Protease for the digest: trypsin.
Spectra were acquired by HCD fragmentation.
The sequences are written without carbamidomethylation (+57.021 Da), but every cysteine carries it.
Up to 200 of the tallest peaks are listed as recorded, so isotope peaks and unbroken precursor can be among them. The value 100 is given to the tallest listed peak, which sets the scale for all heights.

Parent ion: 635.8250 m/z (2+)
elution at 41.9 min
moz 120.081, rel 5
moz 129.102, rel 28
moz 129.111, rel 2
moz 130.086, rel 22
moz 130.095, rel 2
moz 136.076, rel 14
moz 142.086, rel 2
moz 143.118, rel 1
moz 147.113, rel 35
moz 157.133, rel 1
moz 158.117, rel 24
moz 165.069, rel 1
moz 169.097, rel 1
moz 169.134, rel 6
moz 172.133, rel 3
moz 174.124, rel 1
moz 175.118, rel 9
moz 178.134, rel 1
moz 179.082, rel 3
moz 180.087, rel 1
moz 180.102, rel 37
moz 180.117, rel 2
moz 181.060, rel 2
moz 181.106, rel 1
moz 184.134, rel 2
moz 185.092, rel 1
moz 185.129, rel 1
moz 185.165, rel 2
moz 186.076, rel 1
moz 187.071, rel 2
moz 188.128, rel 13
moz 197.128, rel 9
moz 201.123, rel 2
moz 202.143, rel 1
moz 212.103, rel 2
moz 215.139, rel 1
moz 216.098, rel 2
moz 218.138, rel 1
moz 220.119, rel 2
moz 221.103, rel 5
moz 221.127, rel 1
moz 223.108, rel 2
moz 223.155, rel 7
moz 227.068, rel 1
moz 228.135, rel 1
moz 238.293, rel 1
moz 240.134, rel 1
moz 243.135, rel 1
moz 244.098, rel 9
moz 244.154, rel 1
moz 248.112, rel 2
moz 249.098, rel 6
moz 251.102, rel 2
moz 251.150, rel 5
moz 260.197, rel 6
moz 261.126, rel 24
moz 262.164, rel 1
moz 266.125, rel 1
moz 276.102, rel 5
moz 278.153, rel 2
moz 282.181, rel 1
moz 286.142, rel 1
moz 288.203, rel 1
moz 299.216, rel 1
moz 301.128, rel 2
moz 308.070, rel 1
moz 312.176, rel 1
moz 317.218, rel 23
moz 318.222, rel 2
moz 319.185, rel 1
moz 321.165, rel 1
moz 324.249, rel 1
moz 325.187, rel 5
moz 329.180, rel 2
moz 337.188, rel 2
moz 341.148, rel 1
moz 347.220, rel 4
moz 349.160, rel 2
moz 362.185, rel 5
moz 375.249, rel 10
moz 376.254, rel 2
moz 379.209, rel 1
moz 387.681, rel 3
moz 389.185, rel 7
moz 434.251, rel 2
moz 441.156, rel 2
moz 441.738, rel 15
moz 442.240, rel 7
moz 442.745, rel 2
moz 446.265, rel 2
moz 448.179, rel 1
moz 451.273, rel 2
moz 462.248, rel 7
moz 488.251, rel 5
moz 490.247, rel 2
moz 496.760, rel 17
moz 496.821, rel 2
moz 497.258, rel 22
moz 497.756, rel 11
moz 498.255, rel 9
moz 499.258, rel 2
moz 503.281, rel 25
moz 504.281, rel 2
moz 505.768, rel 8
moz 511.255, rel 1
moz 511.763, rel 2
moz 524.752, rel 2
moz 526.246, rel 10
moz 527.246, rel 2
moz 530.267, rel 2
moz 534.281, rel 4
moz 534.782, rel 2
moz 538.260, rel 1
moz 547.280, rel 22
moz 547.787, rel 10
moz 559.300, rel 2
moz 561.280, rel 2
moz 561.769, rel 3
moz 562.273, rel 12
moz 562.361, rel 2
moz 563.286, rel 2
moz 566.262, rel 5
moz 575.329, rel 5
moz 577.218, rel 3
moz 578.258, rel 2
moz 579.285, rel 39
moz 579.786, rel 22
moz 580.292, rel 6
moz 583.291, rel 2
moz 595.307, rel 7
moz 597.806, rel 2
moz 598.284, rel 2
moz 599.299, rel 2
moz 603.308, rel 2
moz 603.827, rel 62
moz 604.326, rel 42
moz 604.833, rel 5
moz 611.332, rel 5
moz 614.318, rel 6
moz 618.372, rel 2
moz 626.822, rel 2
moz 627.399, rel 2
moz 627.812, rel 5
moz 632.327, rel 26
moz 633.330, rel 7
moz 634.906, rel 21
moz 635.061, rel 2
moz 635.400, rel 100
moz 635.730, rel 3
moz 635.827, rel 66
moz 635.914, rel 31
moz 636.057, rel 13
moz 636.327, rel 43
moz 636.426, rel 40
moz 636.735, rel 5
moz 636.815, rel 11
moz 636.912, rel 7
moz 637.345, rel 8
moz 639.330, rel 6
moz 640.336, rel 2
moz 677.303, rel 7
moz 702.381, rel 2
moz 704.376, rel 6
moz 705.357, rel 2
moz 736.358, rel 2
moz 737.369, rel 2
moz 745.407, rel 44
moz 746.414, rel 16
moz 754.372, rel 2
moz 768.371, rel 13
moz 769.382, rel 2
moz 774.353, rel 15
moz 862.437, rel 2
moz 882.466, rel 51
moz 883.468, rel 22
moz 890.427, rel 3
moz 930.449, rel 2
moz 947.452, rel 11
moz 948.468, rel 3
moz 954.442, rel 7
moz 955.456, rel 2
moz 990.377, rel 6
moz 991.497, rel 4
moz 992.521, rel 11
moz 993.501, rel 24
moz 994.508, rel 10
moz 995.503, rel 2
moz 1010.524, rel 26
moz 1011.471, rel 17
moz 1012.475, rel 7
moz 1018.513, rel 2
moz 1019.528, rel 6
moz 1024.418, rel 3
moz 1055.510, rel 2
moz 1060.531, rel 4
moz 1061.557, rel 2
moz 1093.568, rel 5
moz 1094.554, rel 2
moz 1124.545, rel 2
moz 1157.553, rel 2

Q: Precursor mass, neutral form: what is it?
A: Multiplying (m/z − 1.00728) by 2 gives a neutral mass of 1269.635 Da.

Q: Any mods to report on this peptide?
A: Yes. To be listed: oxidation on M2.

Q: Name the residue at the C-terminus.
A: Lysine, i.e. K.

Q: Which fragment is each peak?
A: 147.113 -> y1, 260.197 -> y2, 317.218 -> y3, 446.265 -> y4, 503.281 -> y5, 632.327 -> y6, 745.407 -> y7, 882.466 -> y8, 441.738 -> y8++, 1010.524 -> y9, 505.768 -> y9++, 1157.553 -> y10, 579.285 -> y10++, 261.126 -> b2, 389.185 -> b3, 526.246 -> b4, 639.330 -> b5, 768.371 -> b6, 954.442 -> b8, 1011.471 -> b9, 1124.545 -> b10, 129.102 -> y1-H2O, 130.086 -> y1-NH3, 243.135 -> y5-H2O++, 614.318 -> y6-H2O, 992.521 -> y9-H2O, 993.501 -> y9-NH3, 496.760 -> y9-H2O++, 497.258 -> y9-NH3++, 1093.568 -> y10-CH4SO, 197.128 -> b2-CH4SO, 325.187 -> b3-CH4SO, 462.248 -> b4-CH4SO, 575.329 -> b5-CH4SO, 704.376 -> b6-CH4SO, 947.452 -> b9-CH4SO, 611.332 -> a5, 603.827 -> p-CH4SO++, 626.822 -> p-H2O++, 635.827 -> p++, 187.071 -> internal EG, 223.155 -> internal HL-CO, 251.150 -> internal HL, 266.125 -> internal QH, 276.102 -> internal M(+15.99)Q, 379.209 -> internal QHL, 318.222 -> y3 isotope, 442.240 -> y8++ isotope, 442.745 -> y8++ 2nd isotope, 497.756 -> y9-NH3++ isotope, 498.255 -> y9-NH3++ 2nd isotope, 504.281 -> y5 isotope, 527.246 -> b4 isotope, 579.786 -> y10++ isotope, 580.292 -> y10++ 2nd isotope, 604.326 -> p-CH4SO++ isotope, 604.833 -> p-CH4SO++ 2nd isotope, 633.330 -> y6 isotope, 636.327 -> p++ isotope, 640.336 -> b5 isotope, 746.414 -> y7 isotope, 883.468 -> y8 isotope, 994.508 -> y9-NH3 isotope, 995.503 -> y9-NH3 2nd isotope, 1012.475 -> b9 isotope

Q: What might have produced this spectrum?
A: IM(+15.99)QHLEGEGLK [99%]

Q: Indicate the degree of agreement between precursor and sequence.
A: With a calculated m/z of 635.8266, the error comes to -2.6 ppm.

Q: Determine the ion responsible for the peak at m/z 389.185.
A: m/z: 389.185 | Ion: b3 | Description: the first 3 residues (IMQ), charge 1+